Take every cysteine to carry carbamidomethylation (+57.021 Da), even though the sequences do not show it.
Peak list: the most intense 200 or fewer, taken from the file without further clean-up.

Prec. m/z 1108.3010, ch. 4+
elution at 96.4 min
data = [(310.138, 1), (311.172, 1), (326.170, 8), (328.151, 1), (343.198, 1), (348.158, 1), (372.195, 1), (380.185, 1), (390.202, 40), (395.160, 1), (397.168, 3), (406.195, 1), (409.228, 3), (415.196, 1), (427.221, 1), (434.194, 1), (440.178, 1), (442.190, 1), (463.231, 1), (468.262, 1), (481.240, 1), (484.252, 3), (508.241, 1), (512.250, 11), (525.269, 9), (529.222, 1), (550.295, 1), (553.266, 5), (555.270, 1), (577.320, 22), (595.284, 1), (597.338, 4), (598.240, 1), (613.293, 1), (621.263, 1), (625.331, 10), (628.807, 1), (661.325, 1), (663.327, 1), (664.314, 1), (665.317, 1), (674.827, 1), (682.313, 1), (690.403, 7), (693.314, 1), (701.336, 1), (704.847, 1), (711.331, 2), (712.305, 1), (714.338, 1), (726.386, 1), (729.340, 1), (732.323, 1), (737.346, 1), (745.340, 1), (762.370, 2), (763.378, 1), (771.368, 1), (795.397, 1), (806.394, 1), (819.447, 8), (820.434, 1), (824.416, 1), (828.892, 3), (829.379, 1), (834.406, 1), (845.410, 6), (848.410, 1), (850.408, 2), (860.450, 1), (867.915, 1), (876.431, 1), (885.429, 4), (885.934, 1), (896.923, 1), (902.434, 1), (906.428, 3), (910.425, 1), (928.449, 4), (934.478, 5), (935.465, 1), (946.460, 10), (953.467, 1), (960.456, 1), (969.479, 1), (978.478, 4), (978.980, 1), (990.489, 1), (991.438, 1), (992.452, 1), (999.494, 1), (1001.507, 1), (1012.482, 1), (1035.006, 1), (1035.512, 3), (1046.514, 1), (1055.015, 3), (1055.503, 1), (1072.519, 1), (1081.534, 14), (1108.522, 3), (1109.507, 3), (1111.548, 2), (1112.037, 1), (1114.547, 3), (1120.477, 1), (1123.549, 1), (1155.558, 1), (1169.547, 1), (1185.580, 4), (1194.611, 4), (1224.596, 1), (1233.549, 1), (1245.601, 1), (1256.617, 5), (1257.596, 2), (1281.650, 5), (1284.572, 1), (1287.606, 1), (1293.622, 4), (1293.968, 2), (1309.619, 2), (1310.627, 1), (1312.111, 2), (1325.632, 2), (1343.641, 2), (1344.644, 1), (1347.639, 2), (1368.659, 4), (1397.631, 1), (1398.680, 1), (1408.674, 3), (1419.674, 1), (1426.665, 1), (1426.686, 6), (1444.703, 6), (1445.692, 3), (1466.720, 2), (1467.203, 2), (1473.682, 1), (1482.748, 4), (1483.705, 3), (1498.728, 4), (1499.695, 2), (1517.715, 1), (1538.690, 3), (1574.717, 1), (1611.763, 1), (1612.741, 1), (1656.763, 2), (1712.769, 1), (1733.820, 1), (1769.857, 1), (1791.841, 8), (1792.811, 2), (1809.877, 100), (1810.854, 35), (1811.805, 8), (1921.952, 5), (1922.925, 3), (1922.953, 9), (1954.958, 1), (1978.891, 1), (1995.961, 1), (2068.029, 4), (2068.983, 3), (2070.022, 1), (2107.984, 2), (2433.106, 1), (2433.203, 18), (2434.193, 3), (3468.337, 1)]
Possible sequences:
  FELYPSPDPTHITPAAASTPDIWIPTENSSIFDELPAHPR: fairly high
PTMs: none; Molecular formula: C203H297N49O63; Monoisotopic mass: 4429.1543 Da; Error: +4.6 ppm; Share of listed intensity explained: 55%; Bonds covered: 21 of 39; Protein match: Uncharacterized protein (SMACR_07924, A0A8S8ZQ06); Position in protein: 10-49; Protein's organism: Sordaria macrospora; Order not fixed by the main ion series: F1-L3, P5-S6, D8-H11, I12-T13, P14-D21, P25-T26, P36-A37, H38-R40
What each peak is: 409.23 y3+; 577.32 y5+; 690.40 y6+; 819.45 y7+; 934.48 y8+; 1081.53 y9+; 1194.61 y10+; 1281.65 y11+; 1368.66 y12+; 1482.75 y13+; 1611.76 y14+; 806.39 y14++; 1809.88 y16+; 1922.95 y17+; 1055.02 y18++; 1111.55 y19++; 1466.72 y27++; 1347.64 y37+++; 390.20 b3+; 553.27 b4+; 737.35 b6+; 834.41 b7+; 1284.57 b11+; 1498.73 b13+; 463.23 y4-NH3+; 848.41 y15-NH3++; 1791.84 y16-H2O+; 1792.81 y16-NH3+; 896.92 y16-NH3++; 953.47 y17-NH3++; 1046.51 y18-NH3++; 2068.98 y38-NH3++; 372.20 b3-H2O+; 1245.60 b23-H2O++; 525.27 a4+; 310.14 PDP internal; 311.17 PAAA internal; 326.17 PDI internal; 328.15 PTE internal; 397.17 PSPD internal; 406.20 ELY internal; 415.20 DIW internal; 442.19 PTEN internal; 512.25 PDIW internal; 529.22 PTENS internal; 550.30 PTHIT internal; 625.33 PDIWI internal; 661.33 PDPTHI internal

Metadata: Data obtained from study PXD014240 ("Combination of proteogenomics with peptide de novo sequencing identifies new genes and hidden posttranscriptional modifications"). The sample under study is from Sordaria macrospora. Recorded for this sample: strain: R19027 (wild type); genotype: wild type; genome: PRJNA391581; material: mycelium; time: 7 days; medium: BMM liquid medium; method: trypsin digestion, pH 8. Protease for the digest: trypsin.